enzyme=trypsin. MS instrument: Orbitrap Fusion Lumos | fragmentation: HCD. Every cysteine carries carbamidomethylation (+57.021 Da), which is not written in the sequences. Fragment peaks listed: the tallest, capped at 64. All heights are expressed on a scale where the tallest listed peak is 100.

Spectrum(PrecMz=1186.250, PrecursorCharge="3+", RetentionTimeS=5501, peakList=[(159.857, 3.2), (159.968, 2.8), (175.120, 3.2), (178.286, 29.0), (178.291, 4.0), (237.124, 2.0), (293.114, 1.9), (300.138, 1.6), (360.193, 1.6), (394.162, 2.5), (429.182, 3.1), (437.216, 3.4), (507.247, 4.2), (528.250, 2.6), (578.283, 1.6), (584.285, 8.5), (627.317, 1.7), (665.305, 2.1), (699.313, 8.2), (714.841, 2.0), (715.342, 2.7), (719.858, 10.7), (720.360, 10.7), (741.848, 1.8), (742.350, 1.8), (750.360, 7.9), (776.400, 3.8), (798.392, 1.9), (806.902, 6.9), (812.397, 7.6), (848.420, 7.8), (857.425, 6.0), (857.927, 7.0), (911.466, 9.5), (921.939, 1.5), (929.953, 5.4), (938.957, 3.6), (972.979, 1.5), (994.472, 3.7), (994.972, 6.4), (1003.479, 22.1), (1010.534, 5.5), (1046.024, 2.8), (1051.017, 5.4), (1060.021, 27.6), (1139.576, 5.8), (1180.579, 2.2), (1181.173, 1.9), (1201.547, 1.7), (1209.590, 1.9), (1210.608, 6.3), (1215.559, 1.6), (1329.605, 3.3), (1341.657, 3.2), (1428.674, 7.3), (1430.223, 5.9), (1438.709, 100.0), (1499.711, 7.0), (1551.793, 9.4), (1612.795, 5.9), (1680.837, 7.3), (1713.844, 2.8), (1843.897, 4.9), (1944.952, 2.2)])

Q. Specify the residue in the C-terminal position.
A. Arginine [R].

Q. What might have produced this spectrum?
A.
  GVQTNMVYHGNQVALTYEIPMAEVVLDFFDR (prob. 99%)

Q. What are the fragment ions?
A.
- 175.120: y(1)
- 293.114: YE internal
- 300.138: PMA internal
- 394.162: TYE internal
- 429.182: PMAE internal
- 437.216: y(3)
- 507.247: LTYE internal
- 528.250: PMAEV internal
- 584.285: y(4)
- 627.317: PMAEVV internal
- 665.305: b(12) 2+
- 699.313: y(5)
- 714.841: b(13) 2+
- 715.342: b(13) 2+ M+1
- 719.858: y(12) 2+
- 720.360: y(12) 2+ M+1
- 741.848: b(14)-NH3 2+
- 742.350: b(14)-NH3 2+ M+1
- 750.360: b(14) 2+
- 776.400: y(13) 2+
- 798.392: b(15)-NH3 2+
- 806.902: b(15) 2+
- 812.397: y(6)
- 848.420: b(16)-H2O 2+
- 857.425: b(16) 2+
- 857.927: b(16) 2+ M+1
- 911.466: y(7)
- 929.953: b(17)-H2O 2+
- 938.957: b(17) 2+
- 972.979: y(16) 2+
- 994.472: b(18)-H2O 2+
- 994.972: b(18)-NH3 2+
- 1003.479: b(18) 2+
- 1010.534: y(8)
- 1051.017: b(19)-H2O 2+
- 1060.021: b(19) 2+
- 1139.576: y(9)
- 1180.579: prec-NH3 3+
- 1201.547: b(11)
- 1209.590: b(22) 2+
- 1210.608: y(10)
- 1329.605: b(12)
- 1341.657: y(11)
- 1428.674: b(13)
- 1438.709: y(12)
- 1499.711: b(14)
- 1551.793: y(13)
- 1612.795: b(15)
- 1680.837: y(14)
- 1713.844: b(16)
- 1843.897: y(15)
- 1944.952: y(16)

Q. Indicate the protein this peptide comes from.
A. Elongation factor 4 (lepA, P60787), residues 427 to 457.